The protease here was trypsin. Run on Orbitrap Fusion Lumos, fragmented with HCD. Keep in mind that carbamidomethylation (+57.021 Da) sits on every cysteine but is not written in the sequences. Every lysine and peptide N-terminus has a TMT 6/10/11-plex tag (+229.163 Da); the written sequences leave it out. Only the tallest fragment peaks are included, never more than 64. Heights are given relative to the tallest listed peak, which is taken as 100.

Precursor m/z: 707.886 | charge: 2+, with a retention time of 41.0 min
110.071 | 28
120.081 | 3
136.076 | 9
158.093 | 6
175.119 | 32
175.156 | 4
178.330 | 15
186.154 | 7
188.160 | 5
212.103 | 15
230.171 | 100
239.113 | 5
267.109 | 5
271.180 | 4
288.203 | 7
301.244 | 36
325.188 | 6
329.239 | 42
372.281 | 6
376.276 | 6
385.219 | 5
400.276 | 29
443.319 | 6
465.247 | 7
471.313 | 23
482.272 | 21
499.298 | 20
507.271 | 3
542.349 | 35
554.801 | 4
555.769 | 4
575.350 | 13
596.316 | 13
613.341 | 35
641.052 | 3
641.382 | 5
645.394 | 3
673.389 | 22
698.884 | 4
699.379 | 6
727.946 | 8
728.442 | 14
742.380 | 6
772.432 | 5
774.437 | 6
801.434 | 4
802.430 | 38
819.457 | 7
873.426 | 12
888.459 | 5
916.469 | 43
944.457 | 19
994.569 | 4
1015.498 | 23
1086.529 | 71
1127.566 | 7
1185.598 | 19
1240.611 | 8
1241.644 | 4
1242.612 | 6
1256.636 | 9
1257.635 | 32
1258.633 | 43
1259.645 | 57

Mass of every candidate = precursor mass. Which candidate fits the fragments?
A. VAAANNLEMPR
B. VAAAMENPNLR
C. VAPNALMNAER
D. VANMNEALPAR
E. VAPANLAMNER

B; VAAAMENPNLR. b and y ions matched in the spectrum: 9 for A, 17 for B, 5 for C, 6 for D and 5 for E.

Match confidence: near certain
Ions assigned: 158.09 [y1-NH3]; 175.12 [y1]; 212.10 [internal NP]; 230.17 [intact tag]; 271.18 [y2-NH3]; 288.20 [y2]; 301.24 [a1]; 325.19 [internal PNL]; 329.24 [b1]; 372.28 [a2]; 385.22 [y3-NH3]; 400.28 [b2]; 443.32 [a3]; 471.31 [b3]; 482.27 [y4-NH3]; 499.30 [y4]; 542.35 [b4]; 596.32 [y5-NH3]; 613.34 [y5]; 645.39 [a5]; 673.39 [b5]; 698.88 [p-H2O^2]; 699.38 [p-NH3^2]; 742.38 [y6]; 774.44 [a6]; 802.43 [b6]; 873.43 [y7]; 916.47 [b7]; 944.46 [y8]; 1015.50 [y9]; 1086.53 [y10]; 1127.57 [b9]